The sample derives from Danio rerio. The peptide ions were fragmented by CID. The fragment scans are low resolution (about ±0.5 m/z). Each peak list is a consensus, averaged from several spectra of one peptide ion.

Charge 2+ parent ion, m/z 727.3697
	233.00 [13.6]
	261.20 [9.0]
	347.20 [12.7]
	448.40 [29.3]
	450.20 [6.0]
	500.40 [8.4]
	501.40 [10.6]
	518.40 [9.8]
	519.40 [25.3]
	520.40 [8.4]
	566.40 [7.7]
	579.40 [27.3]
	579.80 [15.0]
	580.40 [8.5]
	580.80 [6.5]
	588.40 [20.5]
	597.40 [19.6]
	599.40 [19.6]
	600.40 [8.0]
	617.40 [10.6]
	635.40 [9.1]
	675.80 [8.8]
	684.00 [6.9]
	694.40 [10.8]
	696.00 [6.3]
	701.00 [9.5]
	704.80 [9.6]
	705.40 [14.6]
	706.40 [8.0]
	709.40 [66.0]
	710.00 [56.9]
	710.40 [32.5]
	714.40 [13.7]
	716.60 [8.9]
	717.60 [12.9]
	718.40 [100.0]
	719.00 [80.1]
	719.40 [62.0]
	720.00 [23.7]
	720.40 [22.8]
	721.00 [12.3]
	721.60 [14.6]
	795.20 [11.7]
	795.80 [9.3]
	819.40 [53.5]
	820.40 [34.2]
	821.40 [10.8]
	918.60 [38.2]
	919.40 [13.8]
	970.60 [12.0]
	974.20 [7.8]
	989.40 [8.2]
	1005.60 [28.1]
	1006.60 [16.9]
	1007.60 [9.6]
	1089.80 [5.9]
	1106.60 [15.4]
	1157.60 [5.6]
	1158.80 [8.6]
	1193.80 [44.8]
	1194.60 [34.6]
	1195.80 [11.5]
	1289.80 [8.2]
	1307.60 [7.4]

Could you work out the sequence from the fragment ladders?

With a charge of 2+, the precursor at m/z 727.3697 amounts to 1452.725 Da as a neutral molecule.

Stepping through the y ions from the C-terminus, beginning from water plus a proton (19.018):
y ion 347.20: +328.18 = an open gap
y ion 448.40: +101.20 = T
y ion 519.40: +71.00 = A
y ion 705.40: +186.00 = W
y ion 819.40: +114.00 = N
y ion 918.60: +99.20 = V
y ion 1005.60: +87.00 = S
y ion 1106.60: +101.00 = T
y ion 1193.80: +87.20 = S
How far from the last y ion to MH+? 259.93 = tentatively E + M, or F + L/I, or L/I + M(+15.99), or P + Y, order unknown

b ladder, read from the N-terminal end, beginning with a proton (1.007):
b2 261.20: +260.19 = tentatively E + M, or F + L/I, or L/I + M(+15.99), or P + Y, order unknown
b ion 635.40: +374.20 = an open gap
b ion 1307.60: +672.20 = an open gap
Subtracting water and the last b ion from MH+: 128.12 = K/Q

Across the two ladders, b 1307.60 to the complement of y 347.20: 200.06 = tentatively A + E, or C + P, or L/I + S, or T + V, order unknown

Together the steps give <260.19>STSVNWAT<200.06>(K/Q), with each open stretch written as its mass.

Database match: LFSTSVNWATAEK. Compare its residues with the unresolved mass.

260.19 Da is LF, whose residues add up to 260.152.
200.06 Da is AE, whose residues add up to 200.080.
Peptide mass: 1452.725 Da (calculated).

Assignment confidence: 0.99
Fragment matches:
mz,ion
261.20,b2+
347.20,y3+
448.40,y4+
501.40,y5-H2O+
518.40,b5-H2O+
519.40,y5+
520.40,y5+ isotope
597.40,y11++
617.40,b6-H2O+
635.40,b6+
705.40,y6+
706.40,y6+ isotope
718.40,prec-H2O++
819.40,y7+
820.40,y7+ isotope
918.60,y8+
919.40,y8+ isotope
1005.60,y9+
1106.60,y10+
1193.80,y11+
1289.80,b12-H2O+
1307.60,b12+